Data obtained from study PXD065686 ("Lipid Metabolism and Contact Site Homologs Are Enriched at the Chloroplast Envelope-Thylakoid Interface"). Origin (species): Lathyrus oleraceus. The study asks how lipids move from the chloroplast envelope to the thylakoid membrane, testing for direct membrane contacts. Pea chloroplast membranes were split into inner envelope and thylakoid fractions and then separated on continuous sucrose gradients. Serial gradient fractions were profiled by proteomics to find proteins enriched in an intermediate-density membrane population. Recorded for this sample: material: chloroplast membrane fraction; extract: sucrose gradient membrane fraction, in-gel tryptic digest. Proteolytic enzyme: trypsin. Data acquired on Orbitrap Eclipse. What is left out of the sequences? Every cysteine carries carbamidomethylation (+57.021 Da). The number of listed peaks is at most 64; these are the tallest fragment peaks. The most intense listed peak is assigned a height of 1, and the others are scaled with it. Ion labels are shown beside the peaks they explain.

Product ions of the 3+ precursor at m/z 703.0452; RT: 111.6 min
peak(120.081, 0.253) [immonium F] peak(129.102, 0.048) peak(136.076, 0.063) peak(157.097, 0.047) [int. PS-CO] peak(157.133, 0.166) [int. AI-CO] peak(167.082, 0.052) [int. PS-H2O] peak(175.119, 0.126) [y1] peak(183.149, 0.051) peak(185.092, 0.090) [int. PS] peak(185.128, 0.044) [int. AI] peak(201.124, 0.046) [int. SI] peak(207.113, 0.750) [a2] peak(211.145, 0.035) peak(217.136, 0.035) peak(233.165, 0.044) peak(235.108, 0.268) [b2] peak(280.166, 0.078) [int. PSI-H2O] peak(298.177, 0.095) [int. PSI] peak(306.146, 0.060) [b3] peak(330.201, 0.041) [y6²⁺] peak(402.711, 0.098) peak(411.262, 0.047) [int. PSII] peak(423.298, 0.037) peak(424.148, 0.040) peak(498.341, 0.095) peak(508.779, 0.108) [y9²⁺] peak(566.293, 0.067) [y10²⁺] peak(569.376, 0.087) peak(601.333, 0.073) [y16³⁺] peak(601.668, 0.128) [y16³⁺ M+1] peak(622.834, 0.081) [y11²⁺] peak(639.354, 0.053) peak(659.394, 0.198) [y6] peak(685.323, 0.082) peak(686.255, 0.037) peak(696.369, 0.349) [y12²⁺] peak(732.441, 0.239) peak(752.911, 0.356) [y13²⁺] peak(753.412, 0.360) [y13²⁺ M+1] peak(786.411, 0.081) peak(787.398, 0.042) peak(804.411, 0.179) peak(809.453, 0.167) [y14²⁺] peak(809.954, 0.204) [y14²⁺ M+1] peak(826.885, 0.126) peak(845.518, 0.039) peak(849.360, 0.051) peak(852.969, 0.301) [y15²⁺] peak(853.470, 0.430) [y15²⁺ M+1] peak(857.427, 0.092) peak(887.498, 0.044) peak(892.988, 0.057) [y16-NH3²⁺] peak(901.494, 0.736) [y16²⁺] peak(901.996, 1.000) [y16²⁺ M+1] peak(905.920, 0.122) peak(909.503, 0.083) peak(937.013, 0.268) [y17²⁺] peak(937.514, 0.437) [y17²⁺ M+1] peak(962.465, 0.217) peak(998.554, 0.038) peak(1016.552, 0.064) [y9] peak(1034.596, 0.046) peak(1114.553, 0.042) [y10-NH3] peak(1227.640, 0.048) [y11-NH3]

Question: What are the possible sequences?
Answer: SFAPSIIFIDEIDAIGSRR (near certain)